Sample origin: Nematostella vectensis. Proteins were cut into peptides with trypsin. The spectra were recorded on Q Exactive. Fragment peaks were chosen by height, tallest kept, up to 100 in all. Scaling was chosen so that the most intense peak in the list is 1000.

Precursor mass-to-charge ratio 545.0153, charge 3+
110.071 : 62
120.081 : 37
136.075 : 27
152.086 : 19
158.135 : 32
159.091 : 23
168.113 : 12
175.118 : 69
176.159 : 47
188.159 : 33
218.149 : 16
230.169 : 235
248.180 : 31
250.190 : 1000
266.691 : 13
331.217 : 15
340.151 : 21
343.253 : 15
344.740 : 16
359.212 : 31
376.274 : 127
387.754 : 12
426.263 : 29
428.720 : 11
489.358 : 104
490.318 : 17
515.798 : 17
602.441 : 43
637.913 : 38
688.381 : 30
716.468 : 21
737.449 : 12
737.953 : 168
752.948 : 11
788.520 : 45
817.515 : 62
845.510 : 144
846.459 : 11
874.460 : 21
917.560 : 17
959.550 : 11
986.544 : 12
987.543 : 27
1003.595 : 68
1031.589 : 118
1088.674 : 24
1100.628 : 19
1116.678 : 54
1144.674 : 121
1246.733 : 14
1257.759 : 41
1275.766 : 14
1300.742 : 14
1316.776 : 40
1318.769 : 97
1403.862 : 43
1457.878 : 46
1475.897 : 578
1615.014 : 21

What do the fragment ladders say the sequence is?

From precursor m/z 545.0153 and charge 3+, the neutral mass comes to 1632.024 Da.

y ions in order from the C-terminus, measured from water plus a proton (19.018):
y1 376.274: +357.256 = K(+229.16)
y2 489.358: +113.084 = L/I
y3 602.441: +113.083 = L/I
y4 788.520: +186.079 = W
y5 917.560: +129.040 = E
Between the last y ion and the whole peptide (MH+): 715.47 = maybe E + K(+229.16), after taking off the terminal +229.16; order not shown

With a proton (1.007) as the starting point, the b ladder from the N-terminus reads:
b1 359.212: +358.205 = E with the terminal +229.16
b2 716.468: +357.256 = K(+229.16)
b3 845.510: +129.042 = E
b4 1031.589: +186.079 = W
b5 1144.674: +113.085 = L/I
b6 1257.759: +113.085 = L/I
Subtract the last b ion from the whole peptide (MH+, less water): 357.26 = K(+229.16)

The match is the peptide (tmt)-EK(tmt)EWIIK(tmt). Its calculated mass is 1632.022 Da. The steps do not tell L from I, so the letters chosen there are not shown by the ladders.

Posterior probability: 0.99
Marked peaks: 376.274: y1; 489.358: y2; 602.441: y3; 788.520: y4; 917.560: y5; 637.913: y6^2; 359.212: b1; 716.468: b2; 845.510: b3; 1031.589: b4; 1144.674: b5; 1257.759: b6; 331.217: a1; 817.515: a3; 1003.595: a4; 1116.678: a5; 159.091: imm(W); 230.169: cleaved tag